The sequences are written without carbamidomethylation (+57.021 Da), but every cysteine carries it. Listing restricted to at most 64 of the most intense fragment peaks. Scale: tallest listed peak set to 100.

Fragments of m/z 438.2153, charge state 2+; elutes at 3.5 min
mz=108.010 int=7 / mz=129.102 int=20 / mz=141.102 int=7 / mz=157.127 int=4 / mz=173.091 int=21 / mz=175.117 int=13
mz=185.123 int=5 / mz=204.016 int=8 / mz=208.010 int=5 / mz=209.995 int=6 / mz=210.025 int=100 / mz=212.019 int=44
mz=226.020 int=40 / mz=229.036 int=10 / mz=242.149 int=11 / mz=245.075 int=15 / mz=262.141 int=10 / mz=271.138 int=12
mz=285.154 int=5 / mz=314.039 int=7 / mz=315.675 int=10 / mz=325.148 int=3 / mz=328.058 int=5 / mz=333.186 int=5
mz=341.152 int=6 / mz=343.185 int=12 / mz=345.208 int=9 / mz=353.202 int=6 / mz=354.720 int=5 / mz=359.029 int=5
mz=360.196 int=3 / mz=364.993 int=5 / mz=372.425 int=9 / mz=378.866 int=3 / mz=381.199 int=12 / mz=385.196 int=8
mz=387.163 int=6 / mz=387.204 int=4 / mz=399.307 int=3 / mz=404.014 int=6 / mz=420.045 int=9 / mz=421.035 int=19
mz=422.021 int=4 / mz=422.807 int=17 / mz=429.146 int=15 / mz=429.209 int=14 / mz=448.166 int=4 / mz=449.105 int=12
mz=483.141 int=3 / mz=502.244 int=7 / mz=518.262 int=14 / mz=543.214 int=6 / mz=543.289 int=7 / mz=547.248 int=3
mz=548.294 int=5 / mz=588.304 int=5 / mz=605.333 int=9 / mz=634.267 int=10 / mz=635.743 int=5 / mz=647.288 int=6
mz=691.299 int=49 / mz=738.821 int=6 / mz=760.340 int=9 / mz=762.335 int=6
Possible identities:
  LAGSGEGER (confidence 90%)
Elemental formula: C34H58N12O15
Matched intensity: 15%
Cleavages seen: 5 of 8
Taxon: Homo sapiens
Residues the ladder does not order: G5-E8
Fragment ions: y(1) (175.12) | y(5) (547.25) | y(6) (634.27) | y(7) (691.30) | y(8) (762.34) | b(3) (242.15) | prec-H2O++ (429.21)

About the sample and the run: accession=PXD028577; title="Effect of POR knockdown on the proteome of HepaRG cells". Organism of origin: Homo sapiens. The digesting enzyme was trypsin. Mass spectrometer: 6550 iFunnel Q-TOF LC/MS.